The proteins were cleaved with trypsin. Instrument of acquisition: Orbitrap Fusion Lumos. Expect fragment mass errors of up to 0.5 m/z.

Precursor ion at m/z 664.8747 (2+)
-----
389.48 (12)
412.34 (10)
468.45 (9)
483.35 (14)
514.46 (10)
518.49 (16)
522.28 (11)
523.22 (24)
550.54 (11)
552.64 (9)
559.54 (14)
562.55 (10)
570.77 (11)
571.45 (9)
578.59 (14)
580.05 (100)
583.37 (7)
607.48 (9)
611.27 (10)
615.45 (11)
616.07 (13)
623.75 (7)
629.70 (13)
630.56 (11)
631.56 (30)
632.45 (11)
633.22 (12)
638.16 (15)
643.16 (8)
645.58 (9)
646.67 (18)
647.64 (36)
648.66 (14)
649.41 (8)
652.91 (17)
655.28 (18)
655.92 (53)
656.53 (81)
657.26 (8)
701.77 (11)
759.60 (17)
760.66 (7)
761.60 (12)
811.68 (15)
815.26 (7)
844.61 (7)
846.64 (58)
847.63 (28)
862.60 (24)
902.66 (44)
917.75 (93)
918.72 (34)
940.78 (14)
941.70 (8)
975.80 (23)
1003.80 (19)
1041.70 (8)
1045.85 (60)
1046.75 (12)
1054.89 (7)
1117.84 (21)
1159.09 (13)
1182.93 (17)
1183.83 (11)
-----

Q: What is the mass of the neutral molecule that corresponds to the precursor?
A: The expression (m/z − 1.00728) × 2 evaluates to 1327.735 Da.

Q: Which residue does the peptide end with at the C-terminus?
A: Residue: lysine (K).

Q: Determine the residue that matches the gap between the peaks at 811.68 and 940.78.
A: The peaks are 129.10 apart, matching glutamate (E) with residue mass 129.04.

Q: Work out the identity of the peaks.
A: 580.05 is y10++, 917.75 is y8, 1045.85 is y9, 846.64 is y7, 655.92 is prec-H2O++, 918.72 is y8 13C, 631.56 is y5, 847.63 is y7 13C, 1182.93 is b11, 759.60 is y6, 518.49 is y4, 811.68 is b8, 483.35 is b5, 940.78 is b9, 1046.75 is y9 13C, 389.48 is y3, 632.45 is y5 13C, 1183.83 is b11 13C, 412.34 is b4, 941.70 is b9 13C, 760.66 is y6 13C

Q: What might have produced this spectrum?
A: VALQASQLELEK
Match probability: 0.99
Close rivals: none

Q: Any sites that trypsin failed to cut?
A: Zero missed sites.

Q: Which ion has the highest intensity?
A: mz=580.05; ion=y10++; description=the last 10 residues (LQASQLELEK), charge 2+